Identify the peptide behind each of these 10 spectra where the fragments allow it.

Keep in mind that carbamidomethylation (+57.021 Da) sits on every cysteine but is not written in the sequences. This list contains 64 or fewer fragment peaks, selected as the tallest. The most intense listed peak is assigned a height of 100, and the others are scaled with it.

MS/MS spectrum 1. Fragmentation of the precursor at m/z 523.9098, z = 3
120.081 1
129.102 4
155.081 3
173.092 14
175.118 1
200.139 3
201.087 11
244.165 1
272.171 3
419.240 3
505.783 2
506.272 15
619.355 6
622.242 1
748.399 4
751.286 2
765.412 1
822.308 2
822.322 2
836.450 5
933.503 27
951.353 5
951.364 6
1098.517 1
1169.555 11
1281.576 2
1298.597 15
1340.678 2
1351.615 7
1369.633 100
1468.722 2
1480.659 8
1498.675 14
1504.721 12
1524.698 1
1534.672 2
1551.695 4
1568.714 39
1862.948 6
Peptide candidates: none found
Precursor neutral mass: 1568.708 Da

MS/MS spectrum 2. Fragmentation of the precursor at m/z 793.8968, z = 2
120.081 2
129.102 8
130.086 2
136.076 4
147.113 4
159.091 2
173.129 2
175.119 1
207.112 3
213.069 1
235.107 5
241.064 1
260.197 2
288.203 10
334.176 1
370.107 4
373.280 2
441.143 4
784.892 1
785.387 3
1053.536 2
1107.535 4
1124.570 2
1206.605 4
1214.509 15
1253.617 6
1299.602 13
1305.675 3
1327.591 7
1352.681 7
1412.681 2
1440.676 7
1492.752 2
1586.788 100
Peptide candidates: {"AYVEANQMLGDLIK plus a sodium ion in place of a proton (+21.982 Da), site not determined": "90%"}
From protein: Pyruvate carboxylase, mitochondrial (PC, P11498)
Taxon: Homo sapiens
Precursor neutral mass: 1585.779 Da
What each peak is:
y1-H2O 129.102
y1-NH3 130.086
Imm-Y 136.076
y1 147.113
a2 207.112
b2 235.107
y2 260.197
b3 334.176
y3 373.280
p-H2O++ 784.892
p-NH3++ 785.387
y9 1053.536
y10 1124.570
b11 1214.509
y11 1253.617
a12 1299.602
b12 1327.591
y12 1352.681
a13 1412.681
b13 1440.676
p 1586.788

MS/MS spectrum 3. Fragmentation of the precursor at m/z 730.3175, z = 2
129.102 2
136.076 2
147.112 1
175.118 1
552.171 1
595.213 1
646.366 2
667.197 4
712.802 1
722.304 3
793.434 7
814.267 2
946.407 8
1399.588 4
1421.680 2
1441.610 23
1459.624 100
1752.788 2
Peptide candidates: {"VNNADDFPNLFR + a calcium ion in place of two protons (+37.947 Da) (site open)": "40%"}
Precursor neutral mass: 1458.620 Da
What each peak is:
y1 175.118
y5 646.366
b6 667.197
y6 793.434
b7 814.267
y7 946.407
p 1459.624

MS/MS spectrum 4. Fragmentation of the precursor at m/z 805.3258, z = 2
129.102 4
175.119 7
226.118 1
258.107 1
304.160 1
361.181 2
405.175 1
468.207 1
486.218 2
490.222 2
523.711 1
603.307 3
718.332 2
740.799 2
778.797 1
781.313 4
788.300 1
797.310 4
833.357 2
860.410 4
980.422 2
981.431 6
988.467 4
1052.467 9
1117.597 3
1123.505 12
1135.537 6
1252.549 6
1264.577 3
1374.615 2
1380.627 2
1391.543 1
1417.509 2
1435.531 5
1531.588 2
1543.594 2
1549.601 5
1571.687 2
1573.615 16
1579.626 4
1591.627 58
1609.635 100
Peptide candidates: unknown
Precursor neutral mass: 1608.637 Da

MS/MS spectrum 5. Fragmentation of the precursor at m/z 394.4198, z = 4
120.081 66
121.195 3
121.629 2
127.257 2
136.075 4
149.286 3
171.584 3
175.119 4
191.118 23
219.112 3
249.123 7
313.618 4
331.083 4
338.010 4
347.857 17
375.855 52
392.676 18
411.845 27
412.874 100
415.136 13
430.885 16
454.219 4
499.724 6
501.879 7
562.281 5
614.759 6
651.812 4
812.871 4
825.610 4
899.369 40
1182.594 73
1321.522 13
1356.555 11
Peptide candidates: {"AFENDVDALCNLR with a calcium ion in place of two protons (+37.947 Da) (unlocalised)": "40%"}
Precursor neutral mass: 1573.650 Da
What each peak is:
Imm-F 120.081
y1 175.119
a2 191.118
b2 219.112
y8++ 499.724
y4 562.281
y7 899.369
y11 1356.555

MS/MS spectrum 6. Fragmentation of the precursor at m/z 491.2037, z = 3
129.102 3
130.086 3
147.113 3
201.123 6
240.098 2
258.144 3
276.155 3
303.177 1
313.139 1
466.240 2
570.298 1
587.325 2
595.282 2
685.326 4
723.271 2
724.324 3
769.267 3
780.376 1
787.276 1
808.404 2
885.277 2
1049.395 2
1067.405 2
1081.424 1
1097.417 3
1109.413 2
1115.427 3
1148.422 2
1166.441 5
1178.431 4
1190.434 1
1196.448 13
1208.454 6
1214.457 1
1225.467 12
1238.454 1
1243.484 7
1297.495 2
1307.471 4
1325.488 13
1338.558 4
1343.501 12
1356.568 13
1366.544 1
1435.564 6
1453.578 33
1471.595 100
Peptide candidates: {"DLQGRDEQSEEK with a calcium ion in place of two protons (+37.947 Da); the site is not settled": "90%"}
From protein: Myosin-9 (MYH9, P35579)
Taxon: Homo sapiens
Precursor neutral mass: 1470.589 Da
What each peak is:
y1-H2O 129.102
y1-NH3 130.086
y1 147.113
a2 201.123
y2-H2O 258.144
y2 276.155
b5 570.298
b6 685.326
y6-H2O 769.267
y6 787.276
y7-NH3 885.277
b9-H2O 1049.395
b9 1067.405
y9-H2O 1097.417
y9 1115.427
b10-H2O 1178.431
b10 1196.448
y10-H2O 1225.467
y10 1243.484
a11 1297.495
b11-H2O 1307.471
b11 1325.488
y11-H2O 1338.558
y11 1356.568
p 1471.595

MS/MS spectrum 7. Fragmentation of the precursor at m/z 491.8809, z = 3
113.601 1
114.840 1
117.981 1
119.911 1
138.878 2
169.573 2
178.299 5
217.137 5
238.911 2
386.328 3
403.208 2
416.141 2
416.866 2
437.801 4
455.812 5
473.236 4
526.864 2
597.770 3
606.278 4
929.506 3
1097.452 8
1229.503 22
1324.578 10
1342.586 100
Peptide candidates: unknown
Precursor neutral mass: 1472.621 Da

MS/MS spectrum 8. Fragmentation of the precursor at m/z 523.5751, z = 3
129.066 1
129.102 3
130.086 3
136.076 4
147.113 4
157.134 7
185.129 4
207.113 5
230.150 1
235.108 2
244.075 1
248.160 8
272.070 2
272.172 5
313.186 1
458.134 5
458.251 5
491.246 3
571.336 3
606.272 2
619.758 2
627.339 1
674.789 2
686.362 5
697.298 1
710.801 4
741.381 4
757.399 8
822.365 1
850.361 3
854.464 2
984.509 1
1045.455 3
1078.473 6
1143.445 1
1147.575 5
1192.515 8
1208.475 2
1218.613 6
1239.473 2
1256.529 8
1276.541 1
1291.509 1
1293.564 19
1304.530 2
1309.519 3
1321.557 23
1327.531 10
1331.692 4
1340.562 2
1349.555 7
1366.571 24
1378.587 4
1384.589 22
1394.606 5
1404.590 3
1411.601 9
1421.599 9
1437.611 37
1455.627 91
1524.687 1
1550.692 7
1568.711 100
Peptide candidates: {"IAQLEEQLDNETK with a calcium ion in place of two protons (+37.947 Da); the site is not settled": "90%"}
From protein: Myosin-9 (MYH9, P35579)
Taxon: Homo sapiens
Precursor neutral mass: 1567.703 Da
What each peak is:
y1-H2O 129.102
y1-NH3 130.086
y1 147.113
a2 157.134
b2 185.129
y2-H2O 230.150
y2 248.160
b3 313.186
y4 491.246
y5 606.272
y10-H2O++ 619.758
a7 822.365
b7 850.361
b9 1078.473
y9 1143.445
b10 1192.515
y10 1256.529
a11 1293.564
b11-NH3 1304.530
b11 1321.557
y11-H2O 1366.571
y11 1384.589
b12-H2O 1404.590
y12-H2O 1437.611
y12 1455.627
p 1568.711

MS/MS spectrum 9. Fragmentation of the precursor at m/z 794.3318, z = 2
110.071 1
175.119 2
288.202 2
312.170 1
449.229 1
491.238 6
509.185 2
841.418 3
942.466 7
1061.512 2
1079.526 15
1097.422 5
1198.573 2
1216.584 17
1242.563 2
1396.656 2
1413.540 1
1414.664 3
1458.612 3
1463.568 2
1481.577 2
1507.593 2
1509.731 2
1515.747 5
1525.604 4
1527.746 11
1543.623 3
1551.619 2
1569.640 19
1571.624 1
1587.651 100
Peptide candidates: {"ELEDATETADAMNR + a sodium ion in place of a proton (+21.982 Da) (site open)": "40%"}
Precursor neutral mass: 1586.649 Da
What each peak is:
y1 175.119
y4 491.238
b4 509.185
b10 1097.422
b13 1413.540
y13 1458.612
p 1587.651

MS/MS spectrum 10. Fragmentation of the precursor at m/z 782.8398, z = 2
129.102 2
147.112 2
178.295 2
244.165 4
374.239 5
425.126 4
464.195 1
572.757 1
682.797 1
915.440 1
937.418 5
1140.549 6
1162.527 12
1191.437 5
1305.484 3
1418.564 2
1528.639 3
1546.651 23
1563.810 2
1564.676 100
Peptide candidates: {"EASDPQPEEADGGLK and a sodium ion in place of a proton (+21.982 Da), position not fixed by the fragments": "40%"}
Precursor neutral mass: 1563.665 Da
What each peak is:
y1-H2O 129.102
y1 147.112
y4 374.239
b4 425.126
y9 915.440
y11 1140.549
b11 1191.437
b13 1305.484
b14 1418.564
p 1564.676

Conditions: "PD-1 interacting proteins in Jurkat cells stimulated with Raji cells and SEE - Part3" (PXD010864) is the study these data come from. In terms of species, the sample is from Homo sapiens. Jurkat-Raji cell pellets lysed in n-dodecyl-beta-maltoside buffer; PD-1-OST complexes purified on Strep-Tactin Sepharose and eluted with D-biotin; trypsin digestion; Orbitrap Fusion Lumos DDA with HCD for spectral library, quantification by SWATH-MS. The proteins were cleaved with trypsin. Instrument used: Orbitrap Fusion Lumos. The software merged each recognised isotope cluster into one peak at charge 1.